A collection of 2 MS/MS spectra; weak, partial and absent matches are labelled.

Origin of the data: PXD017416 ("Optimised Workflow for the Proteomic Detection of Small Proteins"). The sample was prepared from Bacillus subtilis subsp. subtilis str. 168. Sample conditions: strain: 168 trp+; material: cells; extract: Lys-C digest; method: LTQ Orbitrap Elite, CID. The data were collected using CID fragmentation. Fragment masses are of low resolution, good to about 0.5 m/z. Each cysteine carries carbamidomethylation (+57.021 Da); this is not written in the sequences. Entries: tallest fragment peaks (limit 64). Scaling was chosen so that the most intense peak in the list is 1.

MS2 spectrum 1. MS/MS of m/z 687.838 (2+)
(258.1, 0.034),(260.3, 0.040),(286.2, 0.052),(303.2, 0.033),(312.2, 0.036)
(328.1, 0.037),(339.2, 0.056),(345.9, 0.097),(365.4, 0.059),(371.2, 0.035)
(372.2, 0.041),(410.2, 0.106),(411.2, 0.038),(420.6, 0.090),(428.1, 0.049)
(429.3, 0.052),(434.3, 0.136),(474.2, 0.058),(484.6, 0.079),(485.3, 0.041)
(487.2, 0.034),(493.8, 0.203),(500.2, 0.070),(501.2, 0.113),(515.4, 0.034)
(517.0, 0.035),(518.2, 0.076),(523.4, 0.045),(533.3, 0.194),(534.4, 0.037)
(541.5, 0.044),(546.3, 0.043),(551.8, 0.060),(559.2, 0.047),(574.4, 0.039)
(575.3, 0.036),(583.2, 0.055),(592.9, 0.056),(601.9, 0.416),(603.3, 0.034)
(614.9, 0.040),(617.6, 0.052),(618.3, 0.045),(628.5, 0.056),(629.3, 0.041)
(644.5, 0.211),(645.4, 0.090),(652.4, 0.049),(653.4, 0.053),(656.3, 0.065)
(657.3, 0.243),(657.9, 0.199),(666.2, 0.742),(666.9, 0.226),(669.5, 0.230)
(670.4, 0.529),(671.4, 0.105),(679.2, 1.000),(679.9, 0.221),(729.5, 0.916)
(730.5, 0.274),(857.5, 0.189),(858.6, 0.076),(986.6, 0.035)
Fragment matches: y2-NH3 (286.2), y2 (303.2), b3-H2O (371.2), y3 (434.3), y8(2+) (493.8), b4-H2O (500.2), b4 (518.2), y4 (533.3), y4 13C (534.4), y10(2+) (601.9), prec-H2O(2+) (679.2), y6 (729.5), y6 13C (730.5), y7 (857.5), y7 13C (858.6), y8 (986.6)
Candidates, best first: {"(+43.01)-ETDEQPVVMRK": 0.80}

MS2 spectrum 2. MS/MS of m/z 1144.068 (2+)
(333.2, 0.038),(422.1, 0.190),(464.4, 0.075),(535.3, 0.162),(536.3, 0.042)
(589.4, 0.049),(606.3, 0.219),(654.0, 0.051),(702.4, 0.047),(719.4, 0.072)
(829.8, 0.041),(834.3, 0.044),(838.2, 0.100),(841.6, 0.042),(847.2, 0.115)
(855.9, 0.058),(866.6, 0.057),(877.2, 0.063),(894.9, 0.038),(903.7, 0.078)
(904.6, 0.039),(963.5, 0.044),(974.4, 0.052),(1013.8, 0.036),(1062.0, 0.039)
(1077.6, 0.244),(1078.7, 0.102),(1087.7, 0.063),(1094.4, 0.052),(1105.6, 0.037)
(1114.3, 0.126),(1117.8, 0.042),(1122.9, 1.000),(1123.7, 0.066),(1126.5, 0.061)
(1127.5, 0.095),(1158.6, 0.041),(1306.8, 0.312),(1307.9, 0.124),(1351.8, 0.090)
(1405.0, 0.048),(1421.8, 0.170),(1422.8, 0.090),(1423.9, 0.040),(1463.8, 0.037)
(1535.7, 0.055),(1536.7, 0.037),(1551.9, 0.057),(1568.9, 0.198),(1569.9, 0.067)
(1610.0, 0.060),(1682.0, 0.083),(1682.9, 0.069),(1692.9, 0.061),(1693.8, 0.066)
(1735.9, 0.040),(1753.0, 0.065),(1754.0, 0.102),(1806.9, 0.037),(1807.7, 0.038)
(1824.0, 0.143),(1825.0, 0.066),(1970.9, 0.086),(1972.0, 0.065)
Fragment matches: b3-H2O (333.2), b4 (422.1), y4 (464.4), b5 (535.3), b5 13C (536.3), b6 (606.3), y11(2+) (654.0), b7 (719.4), y14(2+) (841.6), b15-H2O(2+) (847.2), b8 (866.6), y15(2+) (877.2), y9 or b10-H2O (1077.6), y19(2+) (1094.4), y11 (1306.8), y11 13C (1307.9), y12 (1421.8), y12 13C (1422.8), b13-NH3 (1463.8), y13-NH3 (1551.9), y13 (1568.9), y13 13C (1569.9), y14 (1682.0), b15-H2O (1692.9), y15-NH3 (1735.9), y15 (1753.0), b16-NH3 (1806.9), b16 (1824.0), b16 13C (1825.0), b17 (1970.9), b17 13C (1972.0)
Candidates, best first: {"(+43.01)-GSYAIALFDNDNRETIFVAK": 0.85}
Mods: carbamylation on the N-terminus; Elemental formula: C102H155N27O33; Intensity explained: 52%; Cleavages seen: 9 of 19; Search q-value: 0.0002